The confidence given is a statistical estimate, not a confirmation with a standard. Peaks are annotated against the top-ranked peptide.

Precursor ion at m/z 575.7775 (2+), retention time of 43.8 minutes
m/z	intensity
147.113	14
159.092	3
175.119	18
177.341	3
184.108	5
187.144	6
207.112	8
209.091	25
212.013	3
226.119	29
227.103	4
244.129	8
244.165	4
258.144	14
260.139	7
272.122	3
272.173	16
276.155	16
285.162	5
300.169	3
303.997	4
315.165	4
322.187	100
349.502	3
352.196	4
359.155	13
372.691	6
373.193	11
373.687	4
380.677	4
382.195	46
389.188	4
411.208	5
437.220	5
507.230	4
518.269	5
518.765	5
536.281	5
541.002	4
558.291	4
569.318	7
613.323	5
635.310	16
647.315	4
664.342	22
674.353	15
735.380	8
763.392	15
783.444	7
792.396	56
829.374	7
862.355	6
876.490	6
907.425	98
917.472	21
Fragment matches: 175.119 is y(1) +R, 322.187 is y(2) +F, 437.220 is y(3) +D, 536.281 is y(4) +V, 664.342 is y(5) +Q, 735.380 is y(6) +A, 792.396 is y(7) +G, 907.425 is y(8) +D, 518.269 is y(9) 2+ +K, 244.129 is b(2) +DK, 359.155 is b(3) +D, 829.374 is b(8), 647.315 is y(5)-NH3, 226.119 is b(2)-H2O, 227.103 is b(2)-NH3
Peptide call: DKDGAQVDFR
Probability correct: 0.99
Molecular formula: C48H75N15O18
Theoretical neutral mass: 1149.5415 Da
Bond coverage: 9 of 9
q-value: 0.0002
Protein match: RNA binding motif protein 6 (Rbm6, A0A8I6A326)
Residues: 228-237
Neutral mass: 1149.540 Da

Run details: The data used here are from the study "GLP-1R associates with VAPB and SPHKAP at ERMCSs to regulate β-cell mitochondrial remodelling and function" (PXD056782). The sample under study is from Rattus norvegicus. Protease for the digest: trypsin. Acquisition: HCD on Q Exactive.